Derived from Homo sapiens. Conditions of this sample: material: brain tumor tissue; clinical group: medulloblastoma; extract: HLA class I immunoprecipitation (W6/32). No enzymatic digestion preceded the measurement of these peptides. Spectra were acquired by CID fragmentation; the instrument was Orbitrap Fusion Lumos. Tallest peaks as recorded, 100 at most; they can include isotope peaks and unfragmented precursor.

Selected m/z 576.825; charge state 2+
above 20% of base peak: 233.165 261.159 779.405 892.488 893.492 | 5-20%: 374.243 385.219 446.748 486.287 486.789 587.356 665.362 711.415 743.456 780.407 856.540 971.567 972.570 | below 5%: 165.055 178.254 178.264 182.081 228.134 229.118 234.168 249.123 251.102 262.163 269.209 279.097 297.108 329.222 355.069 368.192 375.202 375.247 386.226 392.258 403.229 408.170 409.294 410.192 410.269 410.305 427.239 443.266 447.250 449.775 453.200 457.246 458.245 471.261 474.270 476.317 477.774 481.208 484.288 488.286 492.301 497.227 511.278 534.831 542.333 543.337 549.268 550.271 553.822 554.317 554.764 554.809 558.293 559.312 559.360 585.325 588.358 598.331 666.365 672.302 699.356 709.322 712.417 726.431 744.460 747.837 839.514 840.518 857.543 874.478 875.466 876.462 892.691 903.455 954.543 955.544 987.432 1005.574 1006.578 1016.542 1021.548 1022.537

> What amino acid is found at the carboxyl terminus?
Y (tyrosine).

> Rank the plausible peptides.
1. FILNVRLDY: 99%

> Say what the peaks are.
182.081 is y1; 297.108 is y2; 410.192 is y3; 665.362 is y5; 779.405 is y6; 892.488 is y7; 446.748 is y7++; 1005.574 is y8; 261.159 is b2; 374.243 is b3; 488.286 is b4; 587.356 is b5; 743.456 is b6; 856.540 is b7; 971.567 is b8; 486.287 is b8++; 279.097 is y2-H2O; 549.268 is y4-NH3; 874.478 is y7-H2O; 875.466 is y7-NH3; 471.261 is b4-NH3; 726.431 is b6-NH3; 839.514 is b7-NH3; 954.543 is b8-NH3; 477.774 is b8-NH3++; 233.165 is a2; 559.360 is a5; 228.134 is int LN; 229.118 is int LD; 385.219 is int RLD; 484.288 is int VRLD; 234.168 is a2 iso1; 262.163 is b2 iso1; 375.247 is b3 iso1; 386.226 is int RLD iso1; 447.250 is y7++ iso1; 486.789 is b8++ iso1; 550.271 is y4-NH3 iso1; 588.358 is b5 iso1; 666.365 is y5 iso1; 744.460 is b6 iso1; 780.407 is y6 iso1; 840.518 is b7-NH3 iso1; 857.543 is b7 iso1; 876.462 is y7-NH3 iso1; 893.492 is y7 iso1; 955.544 is b8-NH3 iso1; 972.570 is b8 iso1; 1006.578 is y8 iso1

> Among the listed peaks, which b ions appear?
b2, b3, b4, b5, b6, b7 and b8.